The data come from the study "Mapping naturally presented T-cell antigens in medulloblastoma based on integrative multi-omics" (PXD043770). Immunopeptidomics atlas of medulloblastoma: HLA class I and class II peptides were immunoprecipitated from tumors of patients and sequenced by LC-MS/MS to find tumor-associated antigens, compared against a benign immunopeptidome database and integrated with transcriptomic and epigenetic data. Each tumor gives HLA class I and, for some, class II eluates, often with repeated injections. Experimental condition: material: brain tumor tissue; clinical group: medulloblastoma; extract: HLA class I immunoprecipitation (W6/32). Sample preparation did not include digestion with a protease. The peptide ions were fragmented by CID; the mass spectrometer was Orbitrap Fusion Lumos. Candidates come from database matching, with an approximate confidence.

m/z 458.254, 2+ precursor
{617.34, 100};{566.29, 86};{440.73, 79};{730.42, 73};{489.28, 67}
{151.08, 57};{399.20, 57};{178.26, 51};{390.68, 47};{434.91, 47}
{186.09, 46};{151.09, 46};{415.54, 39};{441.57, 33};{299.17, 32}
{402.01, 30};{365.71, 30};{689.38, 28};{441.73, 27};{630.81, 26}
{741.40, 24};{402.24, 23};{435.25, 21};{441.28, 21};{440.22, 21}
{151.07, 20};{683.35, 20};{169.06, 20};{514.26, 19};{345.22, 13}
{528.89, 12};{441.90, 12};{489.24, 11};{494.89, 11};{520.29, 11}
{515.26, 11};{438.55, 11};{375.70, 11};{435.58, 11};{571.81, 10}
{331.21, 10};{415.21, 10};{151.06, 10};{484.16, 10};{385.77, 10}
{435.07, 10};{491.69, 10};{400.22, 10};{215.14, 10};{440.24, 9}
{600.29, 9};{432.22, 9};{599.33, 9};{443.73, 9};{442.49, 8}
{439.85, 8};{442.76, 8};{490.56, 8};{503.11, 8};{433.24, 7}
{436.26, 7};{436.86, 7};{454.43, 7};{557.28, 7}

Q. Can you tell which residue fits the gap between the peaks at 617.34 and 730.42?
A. Taking the difference yields 113.08, in agreement with leucine or isoleucine (L/I), residue mass 113.08.

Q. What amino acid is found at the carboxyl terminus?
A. Valine, symbol V.

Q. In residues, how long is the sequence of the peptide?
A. Number of residues: 9.

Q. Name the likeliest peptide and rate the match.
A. GQLQSARGV (confidence 0.98)

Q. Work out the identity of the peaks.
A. 617.34 = y6 | 730.42 = y7 | 489.28 = y5 | 186.09 = b2 | 299.17 = b3 | 365.71 = y7++ | 741.40 = b7 | 402.24 = y4 | 169.06 = b2-NH3 | 514.26 = b5 | 331.21 = y3 | 400.22 = int. LQSA | 599.33 = y6-H2O

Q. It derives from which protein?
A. LIM and cysteine-rich domains protein 1 (LMCD1, Q9NZU5), residues 18 to 26.